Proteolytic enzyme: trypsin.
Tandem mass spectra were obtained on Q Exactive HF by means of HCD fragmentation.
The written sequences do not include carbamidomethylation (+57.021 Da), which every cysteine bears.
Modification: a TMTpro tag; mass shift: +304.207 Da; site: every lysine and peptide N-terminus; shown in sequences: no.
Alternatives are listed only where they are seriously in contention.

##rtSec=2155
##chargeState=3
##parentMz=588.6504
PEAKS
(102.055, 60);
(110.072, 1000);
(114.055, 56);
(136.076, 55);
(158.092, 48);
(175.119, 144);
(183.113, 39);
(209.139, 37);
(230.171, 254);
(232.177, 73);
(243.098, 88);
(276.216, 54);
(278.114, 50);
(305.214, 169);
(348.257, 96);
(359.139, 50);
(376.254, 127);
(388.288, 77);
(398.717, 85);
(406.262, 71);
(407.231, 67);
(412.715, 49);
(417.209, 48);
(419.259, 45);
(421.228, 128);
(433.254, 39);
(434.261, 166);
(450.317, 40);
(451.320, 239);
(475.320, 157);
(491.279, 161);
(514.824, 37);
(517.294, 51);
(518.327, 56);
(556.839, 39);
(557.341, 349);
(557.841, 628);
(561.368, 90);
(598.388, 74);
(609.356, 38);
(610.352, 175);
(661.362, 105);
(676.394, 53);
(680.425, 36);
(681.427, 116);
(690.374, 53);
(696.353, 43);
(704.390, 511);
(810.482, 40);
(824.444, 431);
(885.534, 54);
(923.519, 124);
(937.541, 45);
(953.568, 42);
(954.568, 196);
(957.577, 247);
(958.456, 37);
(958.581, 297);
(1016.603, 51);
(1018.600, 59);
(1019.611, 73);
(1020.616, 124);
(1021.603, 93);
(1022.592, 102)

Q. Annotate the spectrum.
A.
mz,ion
175.119,y1
661.362,y6
412.715,y7++
491.279,b2
704.390,b4
421.228,b5++
158.092,y1-NH3
417.209,y4-NH3
676.394,a4
102.055,imm. E
110.072,imm. H
136.076,imm. Y
305.214,intact tag

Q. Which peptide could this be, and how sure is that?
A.
  GEVNHVYNIGTTR | 0.98

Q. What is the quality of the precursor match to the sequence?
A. A theoretical m/z of 588.6502 puts the error at +0.4 ppm.